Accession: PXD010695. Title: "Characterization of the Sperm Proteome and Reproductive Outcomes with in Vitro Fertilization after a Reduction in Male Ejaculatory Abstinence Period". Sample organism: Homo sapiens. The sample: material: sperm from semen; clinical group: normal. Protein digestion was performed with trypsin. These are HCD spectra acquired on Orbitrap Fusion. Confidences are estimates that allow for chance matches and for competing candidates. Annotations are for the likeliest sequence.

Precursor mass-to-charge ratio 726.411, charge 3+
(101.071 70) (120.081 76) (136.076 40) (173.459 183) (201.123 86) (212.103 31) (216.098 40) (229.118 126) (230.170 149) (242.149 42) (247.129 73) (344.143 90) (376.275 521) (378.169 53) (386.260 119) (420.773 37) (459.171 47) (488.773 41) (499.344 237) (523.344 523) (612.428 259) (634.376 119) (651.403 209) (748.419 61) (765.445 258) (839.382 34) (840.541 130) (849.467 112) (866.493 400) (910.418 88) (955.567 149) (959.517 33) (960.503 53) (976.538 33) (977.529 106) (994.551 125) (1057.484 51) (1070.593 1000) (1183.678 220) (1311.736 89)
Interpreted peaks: 376.275 is y(1) +K[TMT6plex], 523.344 is y(2) +F, 651.403 is y(3) +Q, 765.445 is y(4) +N, 866.493 is y(5) +T, 994.551 is y(6) +Q, 386.260 is b(2) +[TMT6plex]-GV, 499.344 is b(3) +L, 612.428 is b(4) +L, 840.541 is b(6) +DI, 955.567 is b(7) +D, 1070.593 is b(8) +D, 1183.678 is b(9) +L, 1311.736 is b(10) +Q, 634.376 is y(3)-NH3, 748.419 is y(4)-NH3, 849.467 is y(5)-NH3, 976.538 is y(6)-H2O, 977.529 is y(6)-NH3, 488.773 is y(6)-H2O^2, 201.123 is int. LD-CO, 216.098 is int. TN, 229.118 is int. LD, 242.149 is int. LQ, 344.143 is int. DID, 459.171 is int. DIDD, 101.071 is immonium Q, 120.081 is immonium F, 230.170 is whole tag
Proposed peptide: [TMT6plex]-GVLLDIDDLQTNQFK[TMT6plex] (high, 99%)
PTMs: a TMT 6/10/11-plex tag on the N-terminus and a TMT 6/10/11-plex tag on K15; Matched intensity: 89%; Backbone bonds with an ion: 12 of 14; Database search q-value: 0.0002; Precursor neutral mass: 2176.211 Da